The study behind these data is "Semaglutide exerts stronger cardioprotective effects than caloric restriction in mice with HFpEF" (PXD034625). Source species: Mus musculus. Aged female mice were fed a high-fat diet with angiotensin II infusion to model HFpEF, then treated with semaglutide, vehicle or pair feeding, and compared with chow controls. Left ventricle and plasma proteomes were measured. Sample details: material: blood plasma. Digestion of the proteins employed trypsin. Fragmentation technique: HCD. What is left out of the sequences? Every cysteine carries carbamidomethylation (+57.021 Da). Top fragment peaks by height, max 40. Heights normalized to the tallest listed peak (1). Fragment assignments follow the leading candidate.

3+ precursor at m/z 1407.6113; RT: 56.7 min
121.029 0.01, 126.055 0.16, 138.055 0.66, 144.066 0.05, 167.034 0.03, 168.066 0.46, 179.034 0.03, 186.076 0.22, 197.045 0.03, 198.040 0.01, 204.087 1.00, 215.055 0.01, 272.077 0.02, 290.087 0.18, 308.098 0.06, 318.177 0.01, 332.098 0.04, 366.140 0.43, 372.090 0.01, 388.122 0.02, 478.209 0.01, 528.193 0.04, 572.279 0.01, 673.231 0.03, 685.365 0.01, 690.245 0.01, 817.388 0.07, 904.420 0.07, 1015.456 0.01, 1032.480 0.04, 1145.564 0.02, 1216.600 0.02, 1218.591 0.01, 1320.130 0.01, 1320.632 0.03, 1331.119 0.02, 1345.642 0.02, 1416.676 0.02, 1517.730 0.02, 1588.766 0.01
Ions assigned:
318.177 → y3+
478.209 → y4+
817.388 → y7+
904.420 → y8+
1032.480 → y9+
1145.564 → y10+
1216.600 → y11+
1345.642 → y12+
1416.676 → y13+
1517.730 → y14+
1588.766 → y15+
1015.456 → y9-NH3+
138.055 → oxonium HexNAc fragment
144.066 → oxonium HexNAc fragment
168.066 → oxonium HexNAc-2H2O
186.076 → oxonium HexNAc-H2O
204.087 → oxonium HexNAc
366.140 → oxonium HexHexNAc
528.193 → oxonium Hex2HexNAc
1218.591 → Y0++
1320.130 → Y1++
1320.632 → Y1++ isotope
Proposed sequence: SLGEVNFTATAEALQSPELCGNK with an N-glycan of about 1785 Da, composition not settled, probable, 90%
Measured neutral mass: 4219.812 Da